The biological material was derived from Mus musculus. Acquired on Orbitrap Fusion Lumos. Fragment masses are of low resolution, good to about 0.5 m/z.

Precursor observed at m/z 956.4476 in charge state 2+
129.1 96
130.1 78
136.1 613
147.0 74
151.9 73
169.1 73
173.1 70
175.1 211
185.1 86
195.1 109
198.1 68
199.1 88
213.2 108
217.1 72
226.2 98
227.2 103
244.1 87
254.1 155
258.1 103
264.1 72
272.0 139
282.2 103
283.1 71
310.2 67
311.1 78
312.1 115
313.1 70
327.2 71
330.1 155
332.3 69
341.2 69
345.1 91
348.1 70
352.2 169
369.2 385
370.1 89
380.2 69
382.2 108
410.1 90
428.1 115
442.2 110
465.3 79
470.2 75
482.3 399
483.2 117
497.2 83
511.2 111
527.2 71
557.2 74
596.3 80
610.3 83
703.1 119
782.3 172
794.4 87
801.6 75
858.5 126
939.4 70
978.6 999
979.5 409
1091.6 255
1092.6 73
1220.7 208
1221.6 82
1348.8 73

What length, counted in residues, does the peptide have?
Number of residues: 17.

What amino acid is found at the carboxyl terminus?
R (arginine).

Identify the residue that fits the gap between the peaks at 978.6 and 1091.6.
The interval measures 113.0 and matches leucine or isoleucine (L/I), residue mass 113.1.

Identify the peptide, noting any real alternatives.
DPS(ph)PSQELPVGQDLPPR - 0.85; alternatively DPSPS(ph)QELPVGQDLPPR - 0.15
These differ only in where the modification sits.

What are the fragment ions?
* 175.1 = y1
* 369.2 = y3
* 482.3 = y4
* 782.3 = y7
* 978.6 = y9
* 1091.6 = y10
* 1220.7 = y11
* 1348.8 = y12
* 213.2 = b2
* 380.2 = b3
* 254.1 = y2-H2O
* 465.3 = y4-NH3
* 801.6 = y15-H3PO4++
* 195.1 = b2-H2O
* 282.2 = b3-H3PO4
* 185.1 = a2
* 352.2 = a3 or y3-NH3
* 370.1 = y3 13C
* 483.2 = y4 13C
* 979.5 = y9 13C
* 1092.6 = y10 13C
* 1221.6 = y11 13C

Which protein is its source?
Regulator of G-protein signaling 3 (Rgs3, Q9DC04), residues 481 to 497.

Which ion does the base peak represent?
At m/z 978.6: y9, corresponding to the last 9 residues (PVGQDLPPR), charge 1+.